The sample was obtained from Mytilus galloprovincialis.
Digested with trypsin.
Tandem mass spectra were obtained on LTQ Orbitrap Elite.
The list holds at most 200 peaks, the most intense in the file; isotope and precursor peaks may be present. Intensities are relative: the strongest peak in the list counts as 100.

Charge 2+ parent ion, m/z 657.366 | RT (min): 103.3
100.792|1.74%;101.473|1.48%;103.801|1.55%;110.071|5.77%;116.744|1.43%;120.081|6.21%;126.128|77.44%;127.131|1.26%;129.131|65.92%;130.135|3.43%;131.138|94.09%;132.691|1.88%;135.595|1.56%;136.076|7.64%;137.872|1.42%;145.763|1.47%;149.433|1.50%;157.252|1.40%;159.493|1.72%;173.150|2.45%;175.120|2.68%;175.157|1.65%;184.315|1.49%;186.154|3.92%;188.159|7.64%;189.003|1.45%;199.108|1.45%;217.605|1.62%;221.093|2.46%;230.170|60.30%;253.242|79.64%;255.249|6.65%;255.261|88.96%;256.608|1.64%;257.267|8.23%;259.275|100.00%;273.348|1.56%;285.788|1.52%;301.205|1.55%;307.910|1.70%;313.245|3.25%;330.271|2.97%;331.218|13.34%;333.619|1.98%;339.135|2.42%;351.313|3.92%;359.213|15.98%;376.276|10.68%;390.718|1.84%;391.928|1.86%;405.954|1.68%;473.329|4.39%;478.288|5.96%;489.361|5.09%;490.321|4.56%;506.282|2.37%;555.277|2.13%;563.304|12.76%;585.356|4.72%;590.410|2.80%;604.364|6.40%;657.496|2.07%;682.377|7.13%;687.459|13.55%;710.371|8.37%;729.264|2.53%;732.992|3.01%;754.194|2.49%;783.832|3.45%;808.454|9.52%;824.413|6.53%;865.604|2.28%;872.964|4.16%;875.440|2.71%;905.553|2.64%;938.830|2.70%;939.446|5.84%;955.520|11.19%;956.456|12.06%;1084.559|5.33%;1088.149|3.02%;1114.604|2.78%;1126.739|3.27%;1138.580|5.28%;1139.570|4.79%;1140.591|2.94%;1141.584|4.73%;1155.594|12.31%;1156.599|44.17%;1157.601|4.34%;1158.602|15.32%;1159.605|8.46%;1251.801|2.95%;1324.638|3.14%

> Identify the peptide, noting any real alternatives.
[TMT6plex]-EFGFNNK[TMT6plex]
Match confidence: 0.99
Not ruled out: none found

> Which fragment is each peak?
reporter ion: 131.138
reporter ion: 126.128
reporter ion: 129.131
tag ion: 230.170
b1: 359.213
a1: 331.218
b3: 563.304
y6: 955.520
y1: 376.276
y5: 808.454
b4: 710.371
a4: 682.377
b5: 824.413
y3: 604.364
F immonium: 120.081
a2: 478.288
y2: 490.321
reporter ion: 130.135
b2: 506.282
reporter ion: 127.131